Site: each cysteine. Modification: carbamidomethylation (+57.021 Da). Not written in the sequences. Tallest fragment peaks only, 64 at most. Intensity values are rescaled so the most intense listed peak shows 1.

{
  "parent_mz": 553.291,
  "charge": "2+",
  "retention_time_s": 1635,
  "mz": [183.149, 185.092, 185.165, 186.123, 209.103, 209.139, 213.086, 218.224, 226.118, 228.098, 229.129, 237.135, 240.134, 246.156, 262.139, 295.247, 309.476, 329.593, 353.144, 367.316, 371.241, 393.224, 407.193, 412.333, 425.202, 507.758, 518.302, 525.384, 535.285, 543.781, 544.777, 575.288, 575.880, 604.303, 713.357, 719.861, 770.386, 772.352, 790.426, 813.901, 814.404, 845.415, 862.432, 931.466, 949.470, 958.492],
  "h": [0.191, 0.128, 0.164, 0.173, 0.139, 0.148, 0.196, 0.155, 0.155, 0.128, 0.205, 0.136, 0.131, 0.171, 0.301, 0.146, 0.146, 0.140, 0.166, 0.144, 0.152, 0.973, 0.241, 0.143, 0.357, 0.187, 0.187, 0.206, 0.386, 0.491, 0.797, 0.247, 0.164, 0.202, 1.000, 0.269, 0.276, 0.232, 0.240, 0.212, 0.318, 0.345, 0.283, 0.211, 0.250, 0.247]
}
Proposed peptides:
* RQEIADFAR (good, 90%)
Modified residues: none
Monoisotopic mass: 1104.5676 Da
Intensity explained: 30%
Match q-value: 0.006
Residues whose order the peaks leave open: Q2-D6
Annotated peaks: 246.16 [y(2)], 393.22 [y(3)], 949.47 [y(8)], 713.36 [b(6)], 931.47 [b(8)], 229.13 [y(2)-NH3], 544.78 [p-NH3^2]

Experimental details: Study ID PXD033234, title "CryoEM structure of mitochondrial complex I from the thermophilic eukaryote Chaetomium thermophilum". Derived from Thermochaetoides thermophila. Sample details: material: purified mitochondrial complex I. The digesting enzyme was trypsin. For these measurements the instrument was Orbitrap Fusion Lumos and fragmentation was done by HCD.